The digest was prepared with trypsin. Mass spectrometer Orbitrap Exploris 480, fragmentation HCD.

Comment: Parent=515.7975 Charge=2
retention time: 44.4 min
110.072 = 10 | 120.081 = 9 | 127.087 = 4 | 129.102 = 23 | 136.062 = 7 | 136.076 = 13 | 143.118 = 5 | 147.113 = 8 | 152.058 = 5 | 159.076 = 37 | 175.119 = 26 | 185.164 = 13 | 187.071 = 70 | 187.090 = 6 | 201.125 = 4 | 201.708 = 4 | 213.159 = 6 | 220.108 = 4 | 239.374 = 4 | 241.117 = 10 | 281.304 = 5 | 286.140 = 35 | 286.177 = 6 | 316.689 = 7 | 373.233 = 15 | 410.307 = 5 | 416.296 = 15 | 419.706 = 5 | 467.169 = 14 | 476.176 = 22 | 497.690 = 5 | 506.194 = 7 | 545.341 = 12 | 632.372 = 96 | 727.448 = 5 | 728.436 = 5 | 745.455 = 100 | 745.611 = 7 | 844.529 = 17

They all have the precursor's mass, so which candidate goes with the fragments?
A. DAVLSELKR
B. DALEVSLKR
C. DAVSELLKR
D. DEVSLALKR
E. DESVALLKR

A.

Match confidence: near certain
Assignments: 175.12 [y1], 416.30 [y3], 545.34 [y4], 632.37 [y5], 316.69 [y5++], 745.46 [y6], 373.23 [y6++], 844.53 [y7], 187.07 [b2], 286.14 [b3], 727.45 [y6-H2O], 728.44 [y6-NH3], 159.08 [a2], 185.16 [VL-CO internal], 201.13 [LS internal], 213.16 [VL internal]